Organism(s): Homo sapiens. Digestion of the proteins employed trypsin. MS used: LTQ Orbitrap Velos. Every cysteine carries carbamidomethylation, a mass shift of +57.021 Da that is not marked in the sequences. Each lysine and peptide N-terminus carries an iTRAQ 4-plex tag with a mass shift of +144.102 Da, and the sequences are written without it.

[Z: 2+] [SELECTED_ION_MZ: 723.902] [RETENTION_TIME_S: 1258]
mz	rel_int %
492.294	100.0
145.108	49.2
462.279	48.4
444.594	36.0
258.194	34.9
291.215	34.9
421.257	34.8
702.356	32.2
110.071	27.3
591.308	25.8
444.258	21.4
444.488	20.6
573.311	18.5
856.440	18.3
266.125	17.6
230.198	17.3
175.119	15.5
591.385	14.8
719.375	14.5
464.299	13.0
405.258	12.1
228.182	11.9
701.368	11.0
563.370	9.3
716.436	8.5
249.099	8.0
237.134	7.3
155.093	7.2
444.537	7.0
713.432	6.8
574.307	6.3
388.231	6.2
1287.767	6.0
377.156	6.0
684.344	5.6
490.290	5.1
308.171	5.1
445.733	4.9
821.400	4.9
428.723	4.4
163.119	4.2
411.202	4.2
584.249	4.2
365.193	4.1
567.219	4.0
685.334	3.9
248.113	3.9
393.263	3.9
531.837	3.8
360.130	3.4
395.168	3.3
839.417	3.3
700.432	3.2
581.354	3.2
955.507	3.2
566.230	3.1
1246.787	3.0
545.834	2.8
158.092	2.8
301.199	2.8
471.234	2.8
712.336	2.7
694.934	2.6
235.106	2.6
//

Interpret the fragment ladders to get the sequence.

Precursor at m/z 723.902 and 2+, hence neutral mass 1445.789 Da.

y ladder (C-terminus first), start = water + proton (19.018):
y1 291.215: +272.197 = K(+144.10)
y2 405.258: +114.043 = N
y3 462.279: +57.021 = G
y5 719.375: +257.096 = possibly C(+57.02) + P, or E + Q
y6 856.440: +137.065 = H
y7 955.507: +99.067 = V
From the last y ion to the intact peptide (MH+): 491.29 = residues not identified by this step

Beginning at a proton (1.007), read the b ions from the N-terminus:
b1 258.194: +257.187 = L/I with the terminal +144.10
b2 421.257: +163.063 = Y
b3 492.294: +71.037 = A

So far the sequence reads LYAVH{257.096}GNK, with masses in place of the unread parts. Leu and Ile weigh the same, so both are written L.

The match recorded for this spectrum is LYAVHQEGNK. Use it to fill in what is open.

Gap 257.096 -> QE (257.101)
Its calculated mass is 1445.787 Da, and the precursor gives 1445.789.

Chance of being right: 0.99
Fragment ions:
291.215,y1
405.258,y2
462.279,y3
719.375,y5
856.440,y6
428.723,y6^2
955.507,y7
258.194,b1
421.257,b2
492.294,b3
388.231,y2-17
573.311,y4-18
701.368,y5-18
702.356,y5-17
839.417,y6-17
230.198,a1
393.263,a2
464.299,a3
235.106,internal-YA
237.134,internal-VH
266.125,internal-HQ
308.171,internal-AVH
365.193,internal-VHQ
377.156,internal-HQE-18
395.168,internal-HQE
471.234,internal-YAVH
110.071,H immonium
145.108,tag ion